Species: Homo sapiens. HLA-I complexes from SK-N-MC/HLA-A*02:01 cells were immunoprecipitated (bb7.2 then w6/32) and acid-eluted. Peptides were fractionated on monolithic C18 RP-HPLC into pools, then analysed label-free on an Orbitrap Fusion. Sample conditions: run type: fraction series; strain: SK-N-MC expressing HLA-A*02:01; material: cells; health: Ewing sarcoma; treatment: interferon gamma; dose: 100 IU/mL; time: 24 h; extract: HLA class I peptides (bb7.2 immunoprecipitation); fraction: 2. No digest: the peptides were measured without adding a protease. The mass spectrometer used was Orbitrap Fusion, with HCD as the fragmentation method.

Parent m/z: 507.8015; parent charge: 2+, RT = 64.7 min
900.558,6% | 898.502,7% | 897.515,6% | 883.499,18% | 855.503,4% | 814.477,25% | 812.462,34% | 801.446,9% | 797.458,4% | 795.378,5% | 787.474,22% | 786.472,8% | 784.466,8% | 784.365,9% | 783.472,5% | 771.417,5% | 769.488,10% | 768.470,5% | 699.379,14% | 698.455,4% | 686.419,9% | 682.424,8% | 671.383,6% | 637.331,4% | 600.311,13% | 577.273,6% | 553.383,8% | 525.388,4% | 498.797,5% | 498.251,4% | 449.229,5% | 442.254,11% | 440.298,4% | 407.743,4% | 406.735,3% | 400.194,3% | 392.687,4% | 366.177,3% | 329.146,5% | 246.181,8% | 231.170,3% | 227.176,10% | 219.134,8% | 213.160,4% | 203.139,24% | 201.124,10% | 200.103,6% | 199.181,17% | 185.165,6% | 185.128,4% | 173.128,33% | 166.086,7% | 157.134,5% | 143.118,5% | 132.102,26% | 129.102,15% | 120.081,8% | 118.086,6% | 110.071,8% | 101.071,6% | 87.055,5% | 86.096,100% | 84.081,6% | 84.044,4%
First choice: SLQDRVIAL
Confidence in the match: 0.99
PTMs: none
Matched intensity: 58%
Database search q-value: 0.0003
Source protein: Centrosomal protein of 128 kDa (CEP128, Q6ZU80)
Protein positions: 950-958
Protein's organism: Homo sapiens
Measured neutral mass: 1013.588 Da
Annotated peaks:
86.096 immonium L/I
812.462 b7
173.128 a2
132.102 y1
814.477 y7
203.139 y2
883.499 b8
699.379 b6
600.311 b5
442.254 b8(2+)
201.124 b2
686.419 y6
784.466 a7
185.165 int(VI-CO)
101.071 immonium Q
671.383 a6
498.797 parent-H2O(2+)
213.160 int(VI)
84.044 immonium Q-NH3
407.743 y7(2+)
797.458 y7-NH3
185.128 y2-H2O
855.503 a8
400.194 int(QDR)
406.735 b7(2+)
Probable second peptide in the scan: RLLGLETNV/2 at m/z 507.80, with y1 118.086, b4 440.298, b5 553.383, b6 682.424, b7 783.472, b8 897.515